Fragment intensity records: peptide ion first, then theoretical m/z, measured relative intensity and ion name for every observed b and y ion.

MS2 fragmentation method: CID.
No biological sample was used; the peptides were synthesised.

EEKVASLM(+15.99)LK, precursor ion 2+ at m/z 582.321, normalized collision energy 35
(259.092,2%) "b2"
(260.197,3%) "y2"
(304.178,1%) "y5²⁺"
(339.696,1%) "y6²⁺"
(379.208,1%) "b7²⁺"
(387.187,6%) "b3"
(389.231,1%) "y7²⁺"
(407.232,7%) "y3"
(452.726,1%) "b8²⁺"
(453.278,47%) "y8²⁺"
(486.256,21%) "b4"
(509.268,19%) "b9²⁺"
(517.799,42%) "y9²⁺"
(520.316,11%) "y4"
(557.293,8%) "b5"
(607.348,29%) "y5"
(644.325,2%) "b6"
(678.385,100%) "y6"
(757.409,2%) "b7"
(777.454,54%) "y7"
(904.444,2%) "b8"
(905.549,8%) "y8"
(1017.529,4%) "b9"
(1034.591,1%) "y9"

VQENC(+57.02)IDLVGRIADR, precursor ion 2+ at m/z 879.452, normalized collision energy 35
(290.146,2%) "y2"
(357.177,2%) "b3"
(361.183,4%) "y3"
(450.275,18%) "y8²⁺"
(471.220,4%) "b4"
(474.267,3%) "y4"
(564.330,3%) "y10²⁺"
(630.368,3%) "y5"
(631.250,4%) "b5"
(644.346,2%) "y11²⁺"
(687.390,6%) "y6"
(699.364,3%) "b12²⁺"
(701.367,67%) "y12²⁺"
(734.882,2%) "b13²⁺"
(744.334,8%) "b6"
(765.888,21%) "y13²⁺"
(786.458,5%) "y7"
(792.396,2%) "b14²⁺"
(829.918,4%) "y14²⁺"
(859.361,35%) "b7"
(899.542,41%) "y8"
(972.445,2%) "b8"
(1014.569,3%) "y9"
(1071.514,1%) "b9"
(1127.653,2%) "y10"
(1128.535,5%) "b10"
(1284.636,6%) "b11"
(1397.721,6%) "b12"
(1401.727,1%) "y12"
(1468.758,6%) "b13"
(1530.769,1%) "y13"
(1583.785,100%) "b14"

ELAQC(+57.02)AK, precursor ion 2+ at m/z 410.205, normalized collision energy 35
(147.113,12%) "y1"
(218.150,12%) "y2"
(243.134,7%) "b2"
(253.623,2%) "y4²⁺"
(289.142,39%) "y5²⁺"
(314.171,3%) "b3"
(345.684,1%) "y6²⁺"
(378.181,100%) "y3"
(442.230,1%) "b4"
(506.239,42%) "y4"
(577.276,35%) "y5"
(602.260,1%) "b5"
(673.297,1%) "b6"
(690.360,1%) "y6"

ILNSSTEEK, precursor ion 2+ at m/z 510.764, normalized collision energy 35
(147.113,1%) "y1"
(227.175,27%) "b2"
(276.155,3%) "y2"
(297.142,1%) "y5²⁺"
(341.218,7%) "b3"
(397.680,3%) "y7²⁺"
(405.198,2%) "y3"
(428.250,4%) "b4"
(454.222,4%) "y8²⁺"
(506.246,1%) "y4"
(515.282,1%) "b5"
(593.278,10%) "y5"
(616.330,1%) "b6"
(680.310,17%) "y6"
(745.373,2%) "b7"
(794.353,100%) "y7"
(874.415,2%) "b8"
(907.437,8%) "y8"

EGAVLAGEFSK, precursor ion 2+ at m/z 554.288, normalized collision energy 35
(187.071,1%) "b2"
(234.145,3%) "y2"
(258.108,7%) "b3"
(284.142,1%) "y5²⁺"
(319.661,1%) "y6²⁺"
(357.177,10%) "b4"
(376.203,1%) "y7²⁺"
(381.213,9%) "y3"
(425.737,5%) "y8²⁺"
(461.256,2%) "y9²⁺"
(470.261,14%) "b5"
(489.766,1%) "y10²⁺"
(510.256,6%) "y4"
(541.298,15%) "b6"
(567.277,79%) "y5"
(598.320,2%) "b7"
(638.314,100%) "y6"
(727.362,2%) "b8"
(751.398,80%) "y7"
(850.467,14%) "y8"
(874.430,2%) "b9"
(921.504,1%) "y9"
(961.463,1%) "b10"
(978.525,1%) "y10"